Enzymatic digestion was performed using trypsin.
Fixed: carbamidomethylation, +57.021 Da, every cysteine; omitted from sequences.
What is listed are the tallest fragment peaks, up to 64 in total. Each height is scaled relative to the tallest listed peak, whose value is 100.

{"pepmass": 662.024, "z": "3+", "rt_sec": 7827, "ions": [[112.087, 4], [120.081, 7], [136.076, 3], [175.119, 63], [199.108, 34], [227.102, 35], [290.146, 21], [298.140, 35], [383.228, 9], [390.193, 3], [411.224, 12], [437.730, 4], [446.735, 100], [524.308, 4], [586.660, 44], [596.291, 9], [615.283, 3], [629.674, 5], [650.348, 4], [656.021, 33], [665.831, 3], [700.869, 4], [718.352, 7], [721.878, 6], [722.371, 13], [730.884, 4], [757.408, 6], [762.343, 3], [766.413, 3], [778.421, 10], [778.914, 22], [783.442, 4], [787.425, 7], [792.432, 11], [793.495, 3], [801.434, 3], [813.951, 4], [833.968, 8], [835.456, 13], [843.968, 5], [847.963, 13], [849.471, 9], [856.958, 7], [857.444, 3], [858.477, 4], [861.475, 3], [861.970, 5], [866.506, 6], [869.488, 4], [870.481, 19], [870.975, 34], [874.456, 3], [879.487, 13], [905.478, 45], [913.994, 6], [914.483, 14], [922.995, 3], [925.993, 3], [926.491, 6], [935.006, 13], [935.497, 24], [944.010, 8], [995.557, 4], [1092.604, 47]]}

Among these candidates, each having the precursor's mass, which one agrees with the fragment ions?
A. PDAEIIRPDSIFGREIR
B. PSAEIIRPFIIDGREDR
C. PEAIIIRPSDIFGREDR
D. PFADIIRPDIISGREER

C: PEAIIIRPSDIFGREDR. Matching the b and y ions to the spectrum gives 3 for A, 6 for B, 19 for C and 4 for D.

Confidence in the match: 99%
Interpreted peaks:
112.09 immonium R-NH3
120.08 immonium F
175.12 y1+
199.11 a2+
227.10 b2+
290.15 y2+
298.14 b3+
383.23 a4+
390.19 y6++
411.22 b4+
437.73 y7-H2O++
446.74 y7++
524.31 b5+
586.66 y15+++
596.29 y10++
615.28 y5-NH3+
629.67 y16+++
656.02 p-H2O+++
665.83 y11-NH3++
721.88 y12-H2O++
722.37 y12-NH3++
730.88 y12++
778.42 y13-H2O++
778.91 y13-NH3++
783.44 b14++
787.43 y13++
793.50 b7+
835.46 y14-NH3++
843.97 y14++
847.96 b15++
870.48 y15-H2O++
870.98 y15-NH3++
874.46 y7-H2O+
879.49 y15++
905.48 b16++
935.01 y16-H2O++
935.50 y16-NH3++
944.01 y16++
1092.60 b10+